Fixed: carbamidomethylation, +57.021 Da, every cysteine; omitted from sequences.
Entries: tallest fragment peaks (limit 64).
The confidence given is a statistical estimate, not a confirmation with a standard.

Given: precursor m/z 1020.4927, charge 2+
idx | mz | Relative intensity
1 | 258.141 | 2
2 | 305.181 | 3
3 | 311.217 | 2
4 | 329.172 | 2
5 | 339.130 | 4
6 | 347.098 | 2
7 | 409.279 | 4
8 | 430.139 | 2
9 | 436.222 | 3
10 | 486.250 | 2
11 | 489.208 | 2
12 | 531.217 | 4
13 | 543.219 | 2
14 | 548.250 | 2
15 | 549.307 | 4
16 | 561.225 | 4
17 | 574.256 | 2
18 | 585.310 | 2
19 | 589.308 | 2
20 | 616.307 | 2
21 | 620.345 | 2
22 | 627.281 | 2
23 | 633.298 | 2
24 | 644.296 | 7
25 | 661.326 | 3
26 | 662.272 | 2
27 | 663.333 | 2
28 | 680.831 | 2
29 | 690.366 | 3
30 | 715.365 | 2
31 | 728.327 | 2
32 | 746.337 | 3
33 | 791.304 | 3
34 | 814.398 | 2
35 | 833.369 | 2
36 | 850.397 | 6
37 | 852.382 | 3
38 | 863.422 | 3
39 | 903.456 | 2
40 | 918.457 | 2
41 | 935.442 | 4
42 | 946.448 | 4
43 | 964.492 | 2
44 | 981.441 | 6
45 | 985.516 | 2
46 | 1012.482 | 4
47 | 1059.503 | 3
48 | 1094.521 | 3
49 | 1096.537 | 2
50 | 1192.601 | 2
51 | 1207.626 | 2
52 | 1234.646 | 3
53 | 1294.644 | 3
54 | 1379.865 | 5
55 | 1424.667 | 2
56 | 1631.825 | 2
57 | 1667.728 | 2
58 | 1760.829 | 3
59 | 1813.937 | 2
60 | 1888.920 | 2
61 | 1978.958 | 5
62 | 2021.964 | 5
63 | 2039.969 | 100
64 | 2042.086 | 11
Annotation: 258.141 -> b2+ | 486.250 -> b4+ | 589.308 -> y5+ | 690.366 -> y6+ | 728.327 -> b6-H2O+ | 746.337 -> b6+ | 833.369 -> b7+ | 850.397 -> y7+ | 918.457 -> a8+ | 946.448 -> b8+ | 981.441 -> y8+ | 1094.521 -> y9+ | 1207.626 -> y10+ | 1294.644 -> y11+ | 2039.969 -> p+
Match: EKIDMESLLMCTVDDLK (confidence 90%)
Elemental formula: C85H146N20O31S3 | Calculated mass: 2038.9625 Da | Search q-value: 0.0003 | Protein's organism: Mus musculus | Measured neutral mass: 2038.971 Da

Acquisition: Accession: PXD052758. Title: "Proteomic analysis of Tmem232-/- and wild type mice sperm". Species of origin: Mus musculus. Sample details: material: sperm from caudal epididymis; time: 8 weeks old; multiplexed genotypes: Tmem232 knockout and wild type. The digest was prepared with trypsin. Note that the instrument was timsTOF Pro. Multiply charged fragments may be listed at their singly charged m/z, since the data were charge-deconvoluted.